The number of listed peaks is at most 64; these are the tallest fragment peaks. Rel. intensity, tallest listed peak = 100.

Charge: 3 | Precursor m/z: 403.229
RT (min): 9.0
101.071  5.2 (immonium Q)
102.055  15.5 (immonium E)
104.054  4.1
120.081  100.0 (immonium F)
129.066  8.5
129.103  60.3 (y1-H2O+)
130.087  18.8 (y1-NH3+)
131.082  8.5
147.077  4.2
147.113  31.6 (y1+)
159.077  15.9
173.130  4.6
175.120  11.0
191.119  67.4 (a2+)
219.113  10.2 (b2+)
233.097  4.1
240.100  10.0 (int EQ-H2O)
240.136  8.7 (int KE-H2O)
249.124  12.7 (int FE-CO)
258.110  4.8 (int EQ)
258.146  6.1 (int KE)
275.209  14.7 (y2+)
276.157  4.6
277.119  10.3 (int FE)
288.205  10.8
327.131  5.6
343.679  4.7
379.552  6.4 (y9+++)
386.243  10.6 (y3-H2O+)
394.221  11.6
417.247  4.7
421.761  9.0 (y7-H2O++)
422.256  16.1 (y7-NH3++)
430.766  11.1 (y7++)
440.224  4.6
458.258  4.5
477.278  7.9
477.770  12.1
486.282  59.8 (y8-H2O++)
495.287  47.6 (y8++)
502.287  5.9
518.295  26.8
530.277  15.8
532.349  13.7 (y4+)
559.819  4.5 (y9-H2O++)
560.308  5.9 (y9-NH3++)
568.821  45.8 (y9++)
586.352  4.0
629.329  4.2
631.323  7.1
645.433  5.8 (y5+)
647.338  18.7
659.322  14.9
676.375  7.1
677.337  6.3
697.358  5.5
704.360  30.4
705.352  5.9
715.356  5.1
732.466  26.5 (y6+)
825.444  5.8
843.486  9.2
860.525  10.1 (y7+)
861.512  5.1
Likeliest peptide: AFEQSIKEKK, probability 99%
Share of listed intensity explained: 68% | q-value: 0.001 | Source protein: Probable membrane transporter protein (SAMN02745219_00146, A0A1M6AHI6) | Measured neutral mass: 1206.665 Da
Further peaks fit a co-eluting peptide: TGETEIR, charge 2, m/z 403.21; its peaks: b2+ 159.077, y1+ 175.120, y2+ 288.205, y3+ 417.247, y4+ 518.295, y5+ 647.338, y6+ 704.360

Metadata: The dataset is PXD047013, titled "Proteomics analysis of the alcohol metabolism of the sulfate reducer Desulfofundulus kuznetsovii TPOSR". The sample originates from Desulfofundulus sp. TPOSR. Recorded for this sample: strain: TPOSR (DSM 110707); genome: GCF_011393055.1; material: cells; treatment: lactate (20 mM) as electron donor; time: mid-exponential phase. The digest was prepared with trypsin. How were the spectra acquired? On Orbitrap Exploris 480, using HCD.